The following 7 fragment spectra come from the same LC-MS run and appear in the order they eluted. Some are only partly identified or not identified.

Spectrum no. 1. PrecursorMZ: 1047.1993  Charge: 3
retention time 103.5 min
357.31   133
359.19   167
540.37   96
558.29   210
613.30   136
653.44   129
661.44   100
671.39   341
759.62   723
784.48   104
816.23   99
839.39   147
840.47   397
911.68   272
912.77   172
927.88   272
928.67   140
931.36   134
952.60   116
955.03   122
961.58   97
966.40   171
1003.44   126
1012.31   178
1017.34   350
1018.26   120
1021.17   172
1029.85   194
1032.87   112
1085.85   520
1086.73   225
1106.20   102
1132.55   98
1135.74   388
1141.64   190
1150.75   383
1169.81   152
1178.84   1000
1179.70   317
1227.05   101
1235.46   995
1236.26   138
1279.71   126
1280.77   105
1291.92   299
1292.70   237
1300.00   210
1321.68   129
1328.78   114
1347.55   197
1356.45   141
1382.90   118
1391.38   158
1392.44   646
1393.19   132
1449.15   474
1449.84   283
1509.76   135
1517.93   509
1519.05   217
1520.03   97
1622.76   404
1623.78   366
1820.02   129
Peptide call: [+57.0215]-SVDAQIIGEHGDTELPVWSHANIAGQPLK - 65%; else none of these - 35%
Precursor neutral mass: 3138.576 Da
Fragment ions:
357.31   133 "y3"
359.19   167 "b3"
540.37   96 "b5-H2O"
558.29   210 "b5"
613.30   136 "y6"
653.44   129 "b6-H2O or y18-H2O(3+)"
661.44   100 "y12(2+)"
671.39   341 "b6"
759.62   723 "y14(2+)"
784.48   104 "b7"
816.23   99 "y15(2+)"
839.39   147 "?"
840.47   397 "y8"
911.68   272 "y9"
912.77   172 "y9+i"
927.88   272 "?"
928.67   140 "?"
931.36   134 "y17(2+)"
952.60   116 "b9-H2O"
955.03   122 "?"
961.58   97 "?"
966.40   171 "y27(3+)"
1003.44   126 "b18(2+)"
1012.31   178 "?"
1017.34   350 "y19(2+)"
1018.26   120 "?"
1021.17   172 "?"
1029.85   194 "?"
1032.87   112 "?"
1085.85   520 "y20(2+)"
1086.73   225 "?"
1106.20   102 "b20-H2O(2+)"
1132.55   98 "?"
1135.74   388 "y11"
1141.64   190 "?"
1150.75   383 "?"
1169.81   152 "y22-H2O(2+)"
1178.84   1000 "y22(2+)"
1179.70   317 "?"
1227.05   101 "?"
1235.46   995 "y23(2+)"
1236.26   138 "?"
1279.71   126 "b12"
1280.77   105 "b12+i"
1291.92   299 "y24(2+)"
1292.70   237 "?"
1300.00   210 "b24(2+)"
1321.68   129 "y12"
1328.78   114 "?"
1347.55   197 "?"
1356.45   141 "?"
1382.90   118 "?"
1391.38   158 "y26(2+)"
1392.44   646 "b26(2+)"
1393.19   132 "?"
1449.15   474 "y27(2+)"
1449.84   283 "?"
1509.76   135 "b14"
1517.93   509 "y14"
1519.05   217 "y14+i"
1520.03   97 "?"
1622.76   404 "b15"
1623.78   366 "b15+i"
1820.02   129 "?"

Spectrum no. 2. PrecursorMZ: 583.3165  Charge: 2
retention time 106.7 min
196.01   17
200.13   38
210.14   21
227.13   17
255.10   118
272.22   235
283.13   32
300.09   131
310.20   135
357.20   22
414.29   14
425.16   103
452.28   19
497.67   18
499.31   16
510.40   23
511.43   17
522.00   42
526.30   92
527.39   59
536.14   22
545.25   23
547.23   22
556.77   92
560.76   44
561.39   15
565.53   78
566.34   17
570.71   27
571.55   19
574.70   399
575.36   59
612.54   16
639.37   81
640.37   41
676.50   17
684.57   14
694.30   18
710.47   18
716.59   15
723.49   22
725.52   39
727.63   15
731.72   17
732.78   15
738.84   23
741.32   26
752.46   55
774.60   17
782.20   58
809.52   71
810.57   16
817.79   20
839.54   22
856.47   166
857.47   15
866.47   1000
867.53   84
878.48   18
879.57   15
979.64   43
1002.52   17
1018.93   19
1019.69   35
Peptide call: WLGGLLTN[+0.9840]YK - 50%; else WLGGILTN[+0.9840]YK - 50%
Precursor neutral mass: 1164.618 Da
Fragment ions, assuming the first:
196.01   17 "?"
200.13   38 "?"
210.14   21 "?"
227.13   17 "?"
255.10   118 "?"
272.22   235 "a2"
283.13   32 "b2-NH3"
300.09   131 "b2"
310.20   135 "y2"
357.20   22 "b3"
414.29   14 "?"
425.16   103 "y3"
452.28   19 "?"
497.67   18 "?"
499.31   16 "?"
510.40   23 "?"
511.43   17 "?"
522.00   42 "?"
526.30   92 "y4"
527.39   59 "?"
536.14   22 "?"
545.25   23 "?"
547.23   22 "?"
556.77   92 "?"
560.76   44 "?"
561.39   15 "?"
565.53   78 "?"
566.34   17 "?"
570.71   27 "?"
571.55   19 "?"
574.70   399 "precursor-H2O(2+)"
575.36   59 "?"
612.54   16 "?"
639.37   81 "y5"
640.37   41 "b6"
676.50   17 "?"
684.57   14 "?"
694.30   18 "?"
710.47   18 "?"
716.59   15 "?"
723.49   22 "b7-H2O"
725.52   39 "?"
727.63   15 "?"
731.72   17 "?"
732.78   15 "?"
738.84   23 "?"
741.32   26 "b7"
752.46   55 "y6"
774.60   17 "?"
782.20   58 "?"
809.52   71 "y7"
810.57   16 "y7+i"
817.79   20 "?"
839.54   22 "b8-NH3"
856.47   166 "b8"
857.47   15 "b8+i"
866.47   1000 "y8"
867.53   84 "y8+i"
878.48   18 "?"
879.57   15 "?"
979.64   43 "y9"
1002.52   17 "?"
1018.93   19 "?"
1019.69   35 "b9"

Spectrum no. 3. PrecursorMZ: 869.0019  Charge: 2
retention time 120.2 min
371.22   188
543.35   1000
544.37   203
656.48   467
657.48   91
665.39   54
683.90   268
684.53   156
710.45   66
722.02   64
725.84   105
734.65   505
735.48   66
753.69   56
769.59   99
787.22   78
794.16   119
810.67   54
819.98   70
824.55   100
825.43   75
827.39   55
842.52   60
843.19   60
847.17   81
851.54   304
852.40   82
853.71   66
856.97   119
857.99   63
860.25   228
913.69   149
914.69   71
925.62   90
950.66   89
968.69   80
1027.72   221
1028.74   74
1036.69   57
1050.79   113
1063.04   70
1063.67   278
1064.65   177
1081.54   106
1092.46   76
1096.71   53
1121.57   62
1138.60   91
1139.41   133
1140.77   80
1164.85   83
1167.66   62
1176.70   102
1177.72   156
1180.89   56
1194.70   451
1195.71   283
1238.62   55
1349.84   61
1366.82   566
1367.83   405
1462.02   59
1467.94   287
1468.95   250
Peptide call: [+57.0215]-VITPELNGSILPGITR - 70%; else none of these - 30%
Precursor neutral mass: 1735.989 Da
Fragment ions:
371.22   188 "b3"
543.35   1000 "y5"
544.37   203 "y5+i"
656.48   467 "y6"
657.48   91 "y6+i"
665.39   54 "?"
683.90   268 "y13(2+)"
684.53   156 "?"
710.45   66 "b6"
722.02   64 "?"
725.84   105 "?"
734.65   505 "y14(2+)"
735.48   66 "?"
753.69   56 "?"
769.59   99 "y7"
787.22   78 "?"
794.16   119 "?"
810.67   54 "?"
819.98   70 "?"
824.55   100 "b7"
825.43   75 "?"
827.39   55 "?"
842.52   60 "?"
843.19   60 "?"
847.17   81 "?"
851.54   304 "?"
852.40   82 "?"
853.71   66 "?"
856.97   119 "?"
857.99   63 "?"
860.25   228 "precursor-H2O(2+)"
913.69   149 "y9"
914.69   71 "y9+i"
925.62   90 "?"
950.66   89 "b9-H2O"
968.69   80 "b9"
1027.72   221 "y10"
1028.74   74 "y10+i"
1036.69   57 "?"
1050.79   113 "?"
1063.04   70 "?"
1063.67   278 "b10-H2O"
1064.65   177 "?"
1081.54   106 "b10"
1092.46   76 "?"
1096.71   53 "?"
1121.57   62 "?"
1138.60   91 "?"
1139.41   133 "?"
1140.77   80 "y11"
1164.85   83 "?"
1167.66   62 "?"
1176.70   102 "b11-H2O"
1177.72   156 "b11-NH3"
1180.89   56 "?"
1194.70   451 "b11"
1195.71   283 "b11+i"
1238.62   55 "?"
1349.84   61 "y13-NH3"
1366.82   566 "y13"
1367.83   405 "y13+i"
1462.02   59 "b14"
1467.94   287 "y14"
1468.95   250 "y14+i"

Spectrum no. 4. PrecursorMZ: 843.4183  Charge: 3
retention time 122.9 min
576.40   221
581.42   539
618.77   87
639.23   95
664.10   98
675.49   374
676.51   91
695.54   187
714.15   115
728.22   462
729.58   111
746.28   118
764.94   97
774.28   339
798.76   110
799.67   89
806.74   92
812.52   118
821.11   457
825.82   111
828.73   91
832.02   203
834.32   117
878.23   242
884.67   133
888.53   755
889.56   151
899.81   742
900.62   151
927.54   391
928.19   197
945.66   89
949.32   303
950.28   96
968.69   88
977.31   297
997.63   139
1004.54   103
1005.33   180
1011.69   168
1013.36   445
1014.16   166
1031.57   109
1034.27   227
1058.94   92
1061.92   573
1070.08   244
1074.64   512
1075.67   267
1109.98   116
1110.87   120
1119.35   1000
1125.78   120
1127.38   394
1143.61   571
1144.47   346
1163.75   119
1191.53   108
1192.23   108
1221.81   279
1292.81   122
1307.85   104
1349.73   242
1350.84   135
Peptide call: YQN[+0.9840]KRPDYIGAFWNVVNWEK - 80%; else YQ[+0.9840]NKRPDYIGAFWNVVNWEK - 5%; else none of these - 15%
Precursor neutral mass: 2527.233 Da
Fragment ions, assuming the first:
576.40   221 "y4"
581.42   539 "?"
618.77   87 "b10(2+) or b15(3+)"
639.23   95 "?"
664.10   98 "?"
675.49   374 "y5"
676.51   91 "y5+i"
695.54   187 "?"
714.15   115 "?"
728.22   462 "b12(2+)"
729.58   111 "?"
746.28   118 "?"
764.94   97 "?"
774.28   339 "?"
798.76   110 "?"
799.67   89 "?"
806.74   92 "?"
812.52   118 "?"
821.11   457 "b13(2+)"
825.82   111 "?"
828.73   91 "?"
832.02   203 "?"
834.32   117 "?"
878.23   242 "b14(2+)"
884.67   133 "?"
888.53   755 "y7"
889.56   151 "y7+i"
899.81   742 "?"
900.62   151 "?"
927.54   391 "b15(2+)"
928.19   197 "?"
945.66   89 "?"
949.32   303 "?"
950.28   96 "?"
968.69   88 "?"
977.31   297 "b16(2+)"
997.63   139 "y16(2+)"
1004.54   103 "?"
1005.33   180 "?"
1011.69   168 "?"
1013.36   445 "?"
1014.16   166 "?"
1031.57   109 "?"
1034.27   227 "b17(2+)"
1058.94   92 "?"
1061.92   573 "y17(2+)"
1070.08   244 "?"
1074.64   512 "y8"
1075.67   267 "y8+i"
1109.98   116 "?"
1110.87   120 "?"
1119.35   1000 "y18(2+)"
1125.78   120 "?"
1127.38   394 "b18(2+)"
1143.61   571 "?"
1144.47   346 "?"
1163.75   119 "?"
1191.53   108 "?"
1192.23   108 "?"
1221.81   279 "y9"
1292.81   122 "y10"
1307.85   104 "?"
1349.73   242 "y11"
1350.84   135 "y11+i"

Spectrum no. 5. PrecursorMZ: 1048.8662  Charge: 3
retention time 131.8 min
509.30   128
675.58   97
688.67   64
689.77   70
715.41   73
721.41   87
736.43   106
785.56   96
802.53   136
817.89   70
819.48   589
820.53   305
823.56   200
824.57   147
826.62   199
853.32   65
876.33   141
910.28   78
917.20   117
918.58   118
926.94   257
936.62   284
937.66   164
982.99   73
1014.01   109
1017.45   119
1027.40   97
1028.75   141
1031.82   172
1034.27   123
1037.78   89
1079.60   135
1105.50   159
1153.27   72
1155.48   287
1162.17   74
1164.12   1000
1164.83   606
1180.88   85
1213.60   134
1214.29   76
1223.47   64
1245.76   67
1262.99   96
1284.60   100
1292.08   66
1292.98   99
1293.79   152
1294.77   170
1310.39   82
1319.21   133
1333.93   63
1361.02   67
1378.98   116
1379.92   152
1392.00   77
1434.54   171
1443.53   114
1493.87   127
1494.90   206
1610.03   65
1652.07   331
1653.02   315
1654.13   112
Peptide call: DKANYQVPYTITVN[+0.9840]GTSQNILSNLTFNK - 75%; else DKANYQVPYTITVNGTSQN[+0.9840]ILSNLTFNK - 15%
Precursor neutral mass: 3143.577 Da
Fragment ions, assuming the first:
509.30   128 "y4"
675.58   97 "?"
688.67   64 "?"
689.77   70 "?"
715.41   73 "?"
721.41   87 "?"
736.43   106 "y6"
785.56   96 "?"
802.53   136 "b7-NH3"
817.89   70 "?"
819.48   589 "b7"
820.53   305 "b7+i"
823.56   200 "y7"
824.57   147 "?"
826.62   199 "y15(2+)"
853.32   65 "?"
876.33   141 "y16(2+)"
910.28   78 "?"
917.20   117 "?"
918.58   118 "y8-H2O or b17-H2O(2+)"
926.94   257 "?"
936.62   284 "y8"
937.66   164 "y8+i"
982.99   73 "?"
1014.01   109 "?"
1017.45   119 "?"
1027.40   97 "?"
1028.75   141 "?"
1031.82   172 "?"
1034.27   123 "?"
1037.78   89 "?"
1079.60   135 "b9"
1105.50   159 "b20(2+)"
1153.27   72 "?"
1155.48   287 "?"
1162.17   74 "?"
1164.12   1000 "?"
1164.83   606 "?"
1180.88   85 "?"
1213.60   134 "y22(2+)"
1214.29   76 "?"
1223.47   64 "?"
1245.76   67 "?"
1262.99   96 "?"
1284.60   100 "?"
1292.08   66 "?"
1292.98   99 "?"
1293.79   152 "b11"
1294.77   170 "?"
1310.39   82 "?"
1319.21   133 "?"
1333.93   63 "?"
1361.02   67 "?"
1378.98   116 "y12"
1379.92   152 "?"
1392.00   77 "?"
1434.54   171 "?"
1443.53   114 "?"
1493.87   127 "b13"
1494.90   206 "?"
1610.03   65 "?"
1652.07   331 "y15"
1653.02   315 "y15+i"
1654.13   112 "?"

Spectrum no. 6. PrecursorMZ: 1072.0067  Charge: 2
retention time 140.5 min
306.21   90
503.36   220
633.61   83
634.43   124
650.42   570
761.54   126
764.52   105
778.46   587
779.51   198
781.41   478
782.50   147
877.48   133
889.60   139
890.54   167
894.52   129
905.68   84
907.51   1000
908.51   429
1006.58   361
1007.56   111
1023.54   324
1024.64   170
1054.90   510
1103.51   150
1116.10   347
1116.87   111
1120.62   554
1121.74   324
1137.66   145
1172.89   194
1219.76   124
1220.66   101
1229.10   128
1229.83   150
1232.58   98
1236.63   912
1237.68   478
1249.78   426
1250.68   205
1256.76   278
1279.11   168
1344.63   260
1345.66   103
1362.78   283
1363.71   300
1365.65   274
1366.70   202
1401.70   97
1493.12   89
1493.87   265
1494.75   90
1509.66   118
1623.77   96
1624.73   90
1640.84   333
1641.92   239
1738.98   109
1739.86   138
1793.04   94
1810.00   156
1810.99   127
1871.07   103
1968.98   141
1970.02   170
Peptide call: [+57.0215]-YIADNFLENVEQFNDVR - 70%; else none of these - 30%
Precursor neutral mass: 2141.999 Da
Fragment ions:
306.21   90 "a2"
503.36   220 "y4"
633.61   83 "?"
634.43   124 "b5"
650.42   570 "y5"
761.54   126 "?"
764.52   105 "b6-NH3"
778.46   587 "y6"
779.51   198 "y6+i"
781.41   478 "b6"
782.50   147 "b6+i"
877.48   133 "b7-NH3"
889.60   139 "?"
890.54   167 "y7-NH3"
894.52   129 "b7"
905.68   84 "y15(2+)"
907.51   1000 "y7"
908.51   429 "y7+i"
1006.58   361 "y8"
1007.56   111 "y8+i"
1023.54   324 "b8"
1024.64   170 "b8+i"
1054.90   510 "?"
1103.51   150 "y9-NH3"
1116.10   347 "?"
1116.87   111 "?"
1120.62   554 "y9"
1121.74   324 "y9+i"
1137.66   145 "b9"
1172.89   194 "?"
1219.76   124 "?"
1220.66   101 "?"
1229.10   128 "?"
1229.83   150 "?"
1232.58   98 "y10-NH3"
1236.63   912 "b10"
1237.68   478 "b10+i"
1249.78   426 "y10"
1250.68   205 "y10+i"
1256.76   278 "?"
1279.11   168 "?"
1344.63   260 "y11-H2O"
1345.66   103 "y11-H2O+i"
1362.78   283 "y11"
1363.71   300 "y11+i"
1365.65   274 "b11"
1366.70   202 "b11+i"
1401.70   97 "?"
1493.12   89 "?"
1493.87   265 "b12"
1494.75   90 "b12+i"
1509.66   118 "y12"
1623.77   96 "y13 or b13-NH3"
1624.73   90 "?"
1640.84   333 "b13"
1641.92   239 "b13+i"
1738.98   109 "y14"
1739.86   138 "y14+i"
1793.04   94 "?"
1810.00   156 "y15"
1810.99   127 "y15+i"
1871.07   103 "?"
1968.98   141 "b16"
1970.02   170 "b16+i"

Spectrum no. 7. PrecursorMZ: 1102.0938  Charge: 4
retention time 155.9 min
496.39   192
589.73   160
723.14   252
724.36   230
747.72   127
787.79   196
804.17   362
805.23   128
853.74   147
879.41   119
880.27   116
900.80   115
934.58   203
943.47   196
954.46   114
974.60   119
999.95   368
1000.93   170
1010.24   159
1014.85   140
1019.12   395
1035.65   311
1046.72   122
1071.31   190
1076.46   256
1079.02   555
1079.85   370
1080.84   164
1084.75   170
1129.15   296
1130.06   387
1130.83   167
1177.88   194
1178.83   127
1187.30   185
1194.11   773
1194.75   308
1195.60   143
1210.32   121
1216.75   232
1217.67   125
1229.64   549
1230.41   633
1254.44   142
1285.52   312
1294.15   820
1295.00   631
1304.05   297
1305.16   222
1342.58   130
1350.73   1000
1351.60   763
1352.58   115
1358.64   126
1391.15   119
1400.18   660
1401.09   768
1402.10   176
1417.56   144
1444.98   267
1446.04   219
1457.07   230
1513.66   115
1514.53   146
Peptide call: FGEPSKEAQEIYNIVLEAETSAIQ[+0.9840]AIKPGIPLKDIDHIAR - 50%; else none of these - 50%
Precursor neutral mass: 4404.346 Da
Fragment ions:
496.39   192 "y4"
589.73   160 "?"
723.14   252 "y13(2+)"
724.36   230 "?"
747.72   127 "?"
787.79   196 "?"
804.17   362 "b14(2+)"
805.23   128 "?"
853.74   147 "b15(2+)"
879.41   119 "?"
880.27   116 "?"
900.80   115 "?"
934.58   203 "?"
943.47   196 "?"
954.46   114 "?"
974.60   119 "b9 or b17(2+)"
999.95   368 "?"
1000.93   170 "?"
1010.24   159 "b18(2+)"
1014.85   140 "?"
1019.12   395 "?"
1035.65   311 "y19(2+)"
1046.72   122 "?"
1071.31   190 "?"
1076.46   256 "?"
1079.02   555 "y20(2+)"
1079.85   370 "?"
1080.84   164 "?"
1084.75   170 "?"
1129.15   296 "?"
1130.06   387 "y21(2+)"
1130.83   167 "?"
1177.88   194 "y10"
1178.83   127 "y10+i"
1187.30   185 "?"
1194.11   773 "y22(2+)"
1194.75   308 "?"
1195.60   143 "?"
1210.32   121 "?"
1216.75   232 "b11"
1217.67   125 "b11+i"
1229.64   549 "y23(2+)"
1230.41   633 "?"
1254.44   142 "?"
1285.52   312 "?"
1294.15   820 "y24(2+)"
1295.00   631 "?"
1304.05   297 "?"
1305.16   222 "?"
1342.58   130 "?"
1350.73   1000 "y25(2+)"
1351.60   763 "?"
1352.58   115 "?"
1358.64   126 "?"
1391.15   119 "?"
1400.18   660 "y26(2+)"
1401.09   768 "y38(3+)"
1402.10   176 "?"
1417.56   144 "b26(2+)"
1444.98   267 "y13"
1446.04   219 "y13+i"
1457.07   230 "y27(2+)"
1513.66   115 "?"
1514.53   146 "?"

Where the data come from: The sample comes from Staphylococcus aureus subsp. aureus str. Newman. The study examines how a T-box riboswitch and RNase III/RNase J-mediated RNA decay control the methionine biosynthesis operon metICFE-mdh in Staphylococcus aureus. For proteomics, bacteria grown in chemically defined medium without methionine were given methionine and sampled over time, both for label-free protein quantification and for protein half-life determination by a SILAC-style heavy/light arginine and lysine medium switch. Sample conditions: strain: Newman; material: cells; medium: chemically defined medium without methionine; treatment: methionine addition after methionine deprivation; dose: 10 mM methionine; time: 240 min after methionine addition; method: Orbitrap Elite, label-free. Proteolytic enzyme: trypsin. Note that fragmentation was by CID. The fragment scans are low resolution (about ±0.5 m/z).